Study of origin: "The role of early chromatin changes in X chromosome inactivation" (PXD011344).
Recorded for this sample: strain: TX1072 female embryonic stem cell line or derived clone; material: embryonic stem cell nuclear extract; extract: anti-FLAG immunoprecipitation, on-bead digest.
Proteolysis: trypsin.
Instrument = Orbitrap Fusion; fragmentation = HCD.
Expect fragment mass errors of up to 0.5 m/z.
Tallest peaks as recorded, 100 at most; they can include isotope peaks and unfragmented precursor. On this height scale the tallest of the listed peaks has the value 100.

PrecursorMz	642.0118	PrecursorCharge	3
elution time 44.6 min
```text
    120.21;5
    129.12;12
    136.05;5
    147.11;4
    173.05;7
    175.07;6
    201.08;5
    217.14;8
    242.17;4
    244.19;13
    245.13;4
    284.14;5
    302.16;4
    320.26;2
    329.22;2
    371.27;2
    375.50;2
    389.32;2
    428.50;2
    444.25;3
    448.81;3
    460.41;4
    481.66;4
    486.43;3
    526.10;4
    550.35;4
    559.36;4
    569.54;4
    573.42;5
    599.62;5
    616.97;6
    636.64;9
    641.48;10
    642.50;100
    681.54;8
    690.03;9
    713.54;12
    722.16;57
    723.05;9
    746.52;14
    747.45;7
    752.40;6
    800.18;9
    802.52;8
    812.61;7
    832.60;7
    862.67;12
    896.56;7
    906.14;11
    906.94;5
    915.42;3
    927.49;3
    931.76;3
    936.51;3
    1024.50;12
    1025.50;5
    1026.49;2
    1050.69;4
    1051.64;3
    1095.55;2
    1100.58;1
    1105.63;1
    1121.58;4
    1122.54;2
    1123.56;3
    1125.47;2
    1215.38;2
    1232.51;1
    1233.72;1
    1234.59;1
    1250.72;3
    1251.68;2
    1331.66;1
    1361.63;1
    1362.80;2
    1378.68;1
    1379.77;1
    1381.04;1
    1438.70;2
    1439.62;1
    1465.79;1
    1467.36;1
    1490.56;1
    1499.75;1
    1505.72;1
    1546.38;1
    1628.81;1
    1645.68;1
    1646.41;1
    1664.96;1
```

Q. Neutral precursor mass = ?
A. Subtract 1.00728 from the m/z and multiply the result by 3: 1923.014 Da.

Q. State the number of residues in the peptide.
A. 17 residues in total.

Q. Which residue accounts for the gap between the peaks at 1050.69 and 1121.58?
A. A residue mass of 71.04, that of alanine (A), matches the observed gap of 70.89.

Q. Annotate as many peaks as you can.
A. 147.11 is y1 +K, 550.35 is y4 +KFK, 752.40 is y6 +SD, 936.51 is y8 +AI, 1050.69 is y9 +N, 526.10 is y9^2+, 1121.58 is y10 +A, 1250.72 is y11 +E, 1378.68 is y12 +Q, 690.03 is y12^2+, 746.52 is y13^2+ +I, 862.67 is y15^2+ +TM, 906.14 is y16^2+ +S, 201.08 is b2 +LS, 302.16 is b3 +T, 217.14 is b4^2+ +M, 129.12 is y1-18, 616.97 is y11-18^2+, 284.14 is b3-18, 173.05 is a2, 120.21 is imm(F), 1051.64 is y9 isotope, 1122.54 is y10 isotope, 1251.68 is y11 isotope, 1379.77 is y12 isotope

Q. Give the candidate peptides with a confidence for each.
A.
#1 LSTMIQEANAISDKFKK (confidence 0.99)